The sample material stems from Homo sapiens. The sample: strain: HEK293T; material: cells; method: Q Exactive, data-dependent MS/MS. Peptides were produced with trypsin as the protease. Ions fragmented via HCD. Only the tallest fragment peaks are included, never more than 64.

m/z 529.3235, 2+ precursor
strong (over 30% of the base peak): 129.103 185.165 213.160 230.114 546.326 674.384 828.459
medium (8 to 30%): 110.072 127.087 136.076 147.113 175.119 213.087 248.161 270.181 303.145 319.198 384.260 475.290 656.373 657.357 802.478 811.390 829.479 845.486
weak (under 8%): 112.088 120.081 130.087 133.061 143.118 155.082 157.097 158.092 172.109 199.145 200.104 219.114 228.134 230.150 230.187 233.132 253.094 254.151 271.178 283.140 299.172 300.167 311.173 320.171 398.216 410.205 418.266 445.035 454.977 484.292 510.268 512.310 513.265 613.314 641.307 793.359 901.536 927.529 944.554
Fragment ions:
a_2: 185.17
y_6: 546.33
y_7: 674.38
y_8-NH3: 828.46
b_2: 213.16
y_1-H2O: 129.10
y_8: 845.49
y_7-NH3: 657.36
y_5: 475.29
y_1: 147.11
y_2: 248.16
y_3: 319.20
y_7-H2O: 656.37
b_3: 384.26
y_9-NH3: 927.53
y_1-NH3: 130.09
y_2-H2O: 230.15
y_9: 944.55
internal K(carb)Q: 300.17
internal GV: 157.10
internal AGVA: 299.17
internal AGV: 228.13
y_4: 418.27
internal VK(carb): 271.18
internal QA-CO: 172.11
internal QA: 200.10
Candidates, best first: {"IVK(carb)QAGVATK": "medium", "(carb)-IVKQAGVATK": "very low"}
Measured neutral mass: 1056.632 Da